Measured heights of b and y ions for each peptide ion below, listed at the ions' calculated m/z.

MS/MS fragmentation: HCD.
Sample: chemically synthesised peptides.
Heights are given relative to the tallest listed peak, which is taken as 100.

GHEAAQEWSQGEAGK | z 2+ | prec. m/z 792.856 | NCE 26
1390.623|63.0 "y13"
1381.577|17.0 "b13"
1310.540|17.0 "b12"
1261.581|70.0 "y12"
1190.544|49.0 "y11"
1124.476|8.0 "b10"
1119.506|49.0 "y10"
996.417|7.0 "b9"
991.448|42.0 "y9"
909.385|21.0 "b8"
862.405|31.0 "y8"
764.345|21.0 "y14(2+)"
723.306|29.0 "b7"
676.326|35.0 "y7"
594.263|32.0 "b6"
589.294|15.0 "y6"
466.204|42.0 "b5"
461.235|23.0 "y5"
404.214|9.0 "y4"
395.167|48.0 "b4"
324.130|73.0 "b3"
275.171|29.0 "y3"
204.134|23.0 "y2"
195.088|100.0 "b2"
147.113|7.0 "y1"

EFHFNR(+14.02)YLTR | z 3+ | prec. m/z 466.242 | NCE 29
634.338|5.0 "y9(2+)"
560.804|57.0 "y8(2+)"
492.275|100.0 "y7(2+)"
418.741|26.0 "y6(2+)"
414.177|4.0 "b3"
389.251|4.0 "y3"
361.719|2.0 "y5(2+)"
276.167|2.0 "y2"
175.119|6.0 "y1"

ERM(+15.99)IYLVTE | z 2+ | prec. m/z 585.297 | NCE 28
1022.534|12.0 "b8"
921.486|87.0 "b7"
822.418|56.0 "b6"
709.334|19.0 "b5"
546.270|6.0 "b4"
511.771|11.0 "b8(2+)"
461.247|6.0 "b7(2+)"
411.713|10.0 "b6(2+)"
355.171|7.0 "b5(2+)"
348.177|5.0 "y3"
249.108|100.0 "y2"
148.060|25.0 "y1"

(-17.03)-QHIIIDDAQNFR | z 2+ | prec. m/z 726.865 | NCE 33
1204.632|11.0 "y10"
1091.548|37.0 "y9"
978.464|52.0 "y8"
865.380|39.0 "y7"
750.353|15.0 "y6"
703.377|1.0 "b6"
635.326|21.0 "y5"
588.350|2.0 "b5"
564.289|3.0 "y4"
475.266|22.0 "b4"
436.230|2.0 "y3"
362.182|73.0 "b3"
322.187|2.0 "y2"
249.098|100.0 "b2"
175.119|4.0 "y1"

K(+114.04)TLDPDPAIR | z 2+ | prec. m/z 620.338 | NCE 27
1065.557|3.0 "b9"
997.531|19.0 "y9"
896.484|52.0 "y8"
784.384|34.0 "b6"
783.400|32.0 "y7"
668.373|100.0 "y6"
572.304|45.0 "b4"
571.320|2.0 "y5"
533.282|1.0 "b9(2+)"
457.277|25.0 "b3"
456.293|94.0 "y4"
344.193|19.0 "b2"
175.119|8.0 "y1"

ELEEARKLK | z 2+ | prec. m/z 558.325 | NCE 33
544.393|18.0 "y4"
501.219|2.0 "b4"
493.803|38.0 "y8(2+)"
485.272|47.0 "b8(2+)"
437.261|32.0 "y7(2+)"
388.292|13.0 "y3"
372.740|15.0 "y6(2+)"
372.177|12.0 "b3"
308.219|6.0 "y5(2+)"
260.197|27.0 "y2"
243.134|65.0 "b2"
147.113|100.0 "y1"

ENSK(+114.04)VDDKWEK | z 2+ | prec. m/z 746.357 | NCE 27
1345.602|30.0 "b10"
1248.622|21.0 "y9"
1216.559|17.0 "b9"
1161.590|14.0 "y8"
1030.480|9.0 "b8"
919.452|67.0 "y7"
902.385|20.0 "b7"
820.384|78.0 "y6"
787.358|12.0 "b6"
705.357|35.0 "y5"
681.836|40.0 "y10(2+)"
673.305|22.0 "b10(2+)"
672.331|11.0 "b5"
624.815|100.0 "y9(2+)"
590.330|48.0 "y4"
581.299|18.0 "y8(2+)"
573.263|7.0 "b4"
462.235|33.0 "y3"
331.125|4.0 "b3"
276.155|27.0 "y2"
244.093|11.0 "b2"
147.113|32.0 "y1"